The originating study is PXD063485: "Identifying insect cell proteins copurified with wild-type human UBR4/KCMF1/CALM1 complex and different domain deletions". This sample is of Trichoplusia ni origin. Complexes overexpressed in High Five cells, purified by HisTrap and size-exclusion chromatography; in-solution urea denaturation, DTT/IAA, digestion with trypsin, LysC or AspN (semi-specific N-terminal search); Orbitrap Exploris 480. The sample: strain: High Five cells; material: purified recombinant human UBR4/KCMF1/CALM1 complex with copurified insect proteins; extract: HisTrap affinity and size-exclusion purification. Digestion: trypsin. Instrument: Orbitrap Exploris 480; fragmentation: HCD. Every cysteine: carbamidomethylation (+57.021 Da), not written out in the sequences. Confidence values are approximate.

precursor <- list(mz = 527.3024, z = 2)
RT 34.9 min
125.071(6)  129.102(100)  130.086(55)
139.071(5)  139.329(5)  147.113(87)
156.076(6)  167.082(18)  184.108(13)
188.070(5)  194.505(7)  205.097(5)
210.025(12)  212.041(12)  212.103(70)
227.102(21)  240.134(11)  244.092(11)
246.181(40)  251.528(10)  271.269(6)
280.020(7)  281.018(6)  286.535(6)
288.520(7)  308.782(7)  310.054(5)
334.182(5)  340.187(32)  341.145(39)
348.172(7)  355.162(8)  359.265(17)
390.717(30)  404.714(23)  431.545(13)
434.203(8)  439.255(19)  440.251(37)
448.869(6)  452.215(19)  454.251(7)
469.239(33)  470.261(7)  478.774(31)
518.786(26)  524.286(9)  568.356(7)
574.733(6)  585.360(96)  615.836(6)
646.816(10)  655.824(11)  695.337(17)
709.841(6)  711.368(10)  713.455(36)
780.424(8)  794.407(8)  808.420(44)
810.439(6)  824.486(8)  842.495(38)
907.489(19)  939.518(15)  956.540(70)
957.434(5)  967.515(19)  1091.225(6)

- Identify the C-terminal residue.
  It is lysine (K).

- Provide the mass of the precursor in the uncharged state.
  With 1.00728 as the proton mass, (m/z − 1.00728) × 2 = 1052.590 Da.

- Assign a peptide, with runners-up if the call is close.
  1. PNEKPEIVK - 0.99

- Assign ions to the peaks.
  {"y1 +K": 147.113, "y2 +V": 246.181, "y3 +I": 359.265, "y5 +PE": 585.360, "y6 +K": 713.455, "y7 +E": 842.495, "y8 +N": 956.540, "y8 2+": 478.774, "b2 +PN": 212.103, "b3 +E": 341.145, "b4 +K": 469.239, "b6 +PE": 695.337, "b6 2+": 348.172, "b7 +I": 808.420, "b7 2+": 404.714, "b8 +V": 907.489, "b8 2+": 454.251, "y1-H2O": 129.102, "y1-NH3": 130.086, "y7-H2O": 824.486, "y8-NH3": 939.518, "y8-NH3 2+": 470.261, "b4-NH3": 452.215, "a2": 184.108, "a7": 780.424, "p-NH3 2+": 518.786, "internal PE": 227.102, "internal NE": 244.092, "internal PEI": 340.187, "internal PEIV": 439.255}

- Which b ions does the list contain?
  b2, b3, b4, b6, b7 and b8.

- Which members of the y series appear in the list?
  y1, y2, y3, y5, y6, y7 and y8.

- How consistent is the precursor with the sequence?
  Taking 527.3006 as the calculated m/z, the error equals +3.4 ppm.